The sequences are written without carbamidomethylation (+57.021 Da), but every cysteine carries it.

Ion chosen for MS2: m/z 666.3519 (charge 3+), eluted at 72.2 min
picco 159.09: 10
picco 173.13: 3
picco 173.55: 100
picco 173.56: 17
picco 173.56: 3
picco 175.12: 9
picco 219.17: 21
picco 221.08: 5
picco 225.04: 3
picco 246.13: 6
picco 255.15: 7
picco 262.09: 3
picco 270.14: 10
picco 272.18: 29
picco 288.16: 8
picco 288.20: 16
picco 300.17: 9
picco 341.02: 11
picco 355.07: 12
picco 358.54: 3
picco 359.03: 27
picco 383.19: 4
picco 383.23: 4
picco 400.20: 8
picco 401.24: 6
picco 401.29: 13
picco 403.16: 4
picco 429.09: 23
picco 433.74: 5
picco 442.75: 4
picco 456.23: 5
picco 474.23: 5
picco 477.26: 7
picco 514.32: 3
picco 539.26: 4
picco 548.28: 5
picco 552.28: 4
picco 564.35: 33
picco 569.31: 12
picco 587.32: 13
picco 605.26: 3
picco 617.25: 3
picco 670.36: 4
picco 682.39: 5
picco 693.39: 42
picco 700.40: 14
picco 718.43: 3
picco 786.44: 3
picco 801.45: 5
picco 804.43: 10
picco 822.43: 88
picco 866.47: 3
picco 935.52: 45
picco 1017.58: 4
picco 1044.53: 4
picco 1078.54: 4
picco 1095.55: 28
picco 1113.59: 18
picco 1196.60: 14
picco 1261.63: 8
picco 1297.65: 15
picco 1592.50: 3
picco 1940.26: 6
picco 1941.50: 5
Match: WISSLITTCLEEYLLR
Match confidence: 99%
Modified residues: only the fixed ones
Formula: C91H145N21O27S
Monoisotopic mass: 1996.0339 Da
Intensity explained: 56%
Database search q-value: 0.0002
Protein match: E3 ISG15--protein ligase Herc6 (Herc6, F2Z461)
Residues: 452-467
Species: Mus musculus
Precursor neutral mass: 1996.034 Da
Order taken from the database: W1-I2
Fragment assignments: 175.12 [y1]; 288.20 [y2]; 401.29 [y3]; 564.35 [y4]; 693.39 [y5]; 822.43 [y6]; 935.52 [y7]; 1095.55 [y8]; 548.28 [y8^2+]; 1196.60 [y9]; 1297.65 [y10]; 300.17 [b2]; 474.23 [b4]; 587.32 [b5]; 700.40 [b6]; 801.45 [b7]; 804.43 [y6-H2O]; 456.23 [b4-H2O]; 569.31 [b5-H2O]; 682.39 [b6-H2O]; 272.18 [a2]; 262.09 [TC internal]; 270.14 [ISS-H2O internal]; 288.16 [ISS internal]; 401.24 [ISSL internal]; 403.16 [CLE internal]; 159.09 [imm W]

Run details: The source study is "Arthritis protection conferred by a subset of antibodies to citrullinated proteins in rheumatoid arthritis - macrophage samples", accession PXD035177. Species sampled: Mus musculus. Sample conditions: material: macrophage protein extract; treatment: LPS stimulation overnight; dose: 500 ng/ml LPS; extract: immunoprecipitation with biotinylated monoclonal antibody. Digestion protease: trypsin. Acquired on Orbitrap Fusion Lumos with HCD.